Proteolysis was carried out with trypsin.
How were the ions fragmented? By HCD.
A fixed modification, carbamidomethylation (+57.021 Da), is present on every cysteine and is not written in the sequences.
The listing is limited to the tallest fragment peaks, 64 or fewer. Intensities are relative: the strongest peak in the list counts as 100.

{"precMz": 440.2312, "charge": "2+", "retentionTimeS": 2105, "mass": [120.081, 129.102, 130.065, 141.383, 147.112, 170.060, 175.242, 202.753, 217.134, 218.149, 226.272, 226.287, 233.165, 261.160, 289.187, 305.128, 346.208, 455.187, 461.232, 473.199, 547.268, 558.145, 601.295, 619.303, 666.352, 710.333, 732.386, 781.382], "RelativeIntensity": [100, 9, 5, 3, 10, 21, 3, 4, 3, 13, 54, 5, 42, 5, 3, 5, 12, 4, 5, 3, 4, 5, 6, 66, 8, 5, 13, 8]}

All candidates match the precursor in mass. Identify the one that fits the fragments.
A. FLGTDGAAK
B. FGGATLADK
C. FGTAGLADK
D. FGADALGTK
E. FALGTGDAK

A (FLGTDGAAK). The b and y ion matches total 8 for A, 2 for B, 2 for C, 2 for D and 3 for E.

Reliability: near certain
Peak annotations: 120.081 Imm-F, 129.102 y1-H2O, 147.112 y1, 218.149 y2, 233.165 a2, 261.160 b2, 289.187 y3, 346.208 y4, 461.232 y5, 601.295 y7-H2O, 619.303 y7, 732.386 y8